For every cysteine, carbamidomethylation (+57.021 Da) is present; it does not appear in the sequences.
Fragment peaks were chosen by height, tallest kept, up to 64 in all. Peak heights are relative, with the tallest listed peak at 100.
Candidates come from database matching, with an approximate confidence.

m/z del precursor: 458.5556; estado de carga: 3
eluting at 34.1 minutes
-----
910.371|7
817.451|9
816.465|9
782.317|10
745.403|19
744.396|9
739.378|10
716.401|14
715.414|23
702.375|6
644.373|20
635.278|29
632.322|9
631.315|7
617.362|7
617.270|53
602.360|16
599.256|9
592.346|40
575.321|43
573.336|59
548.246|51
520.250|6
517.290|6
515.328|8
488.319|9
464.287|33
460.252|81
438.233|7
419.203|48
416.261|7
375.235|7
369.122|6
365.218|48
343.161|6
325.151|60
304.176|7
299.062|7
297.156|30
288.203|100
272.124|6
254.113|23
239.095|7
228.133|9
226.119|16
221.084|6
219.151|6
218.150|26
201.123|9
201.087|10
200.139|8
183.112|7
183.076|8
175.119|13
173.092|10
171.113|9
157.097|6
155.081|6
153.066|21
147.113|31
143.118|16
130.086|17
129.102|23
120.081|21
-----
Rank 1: RFDESM[+15.9949]QVFAK (firm)
Mass error: +0.3 ppm | Cleavages seen: 9 of 10 | Organism: Homo sapiens | Order taken from the database: R1-F2
Identified fragments:
-----
910.371|7 <b7+>
817.451|9 <?>
816.465|9 <?>
782.317|10 <b6+>
745.403|19 <?>
744.396|9 <?>
739.378|10 <y6+>
716.401|14 <?>
715.414|23 <?>
702.375|6 <?>
644.373|20 <?>
635.278|29 <b5+>
632.322|9 <?>
631.315|7 <?>
617.362|7 <?>
617.270|53 <b5-H2O+>
602.360|16 <?>
599.256|9 <?>
592.346|40 <y5+>
575.321|43 <y5-NH3+>
573.336|59 <?>
548.246|51 <b4+>
520.250|6 <a4+>
517.290|6 <?>
515.328|8 <?>
488.319|9 <?>
464.287|33 <y4+>
460.252|81 <?>
438.233|7 <?>
419.203|48 <b3+>
416.261|7 <?>
375.235|7 <?>
369.122|6 <?>
365.218|48 <y3+>
343.161|6 <?>
325.151|60 <?>
304.176|7 <b2+>
299.062|7 <?>
297.156|30 <?>
288.203|100 <?>
272.124|6 <?>
254.113|23 <?>
239.095|7 <?>
228.133|9 <?>
226.119|16 <?>
221.084|6 <?>
219.151|6 <y2+ isotope>
218.150|26 <y2+>
201.123|9 <y2-NH3+>
201.087|10 <?>
200.139|8 <y2-H2O+>
183.112|7 <y3++>
183.076|8 <?>
175.119|13 <?>
173.092|10 <?>
171.113|9 <?>
157.097|6 <?>
155.081|6 <?>
153.066|21 <?>
147.113|31 <y1+>
143.118|16 <?>
130.086|17 <y1-NH3+>
129.102|23 <y1-H2O+>
120.081|21 <imm(F)>
-----

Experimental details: Sample origin: Homo sapiens. Digestion: trypsin. Note that fragmentation was by HCD.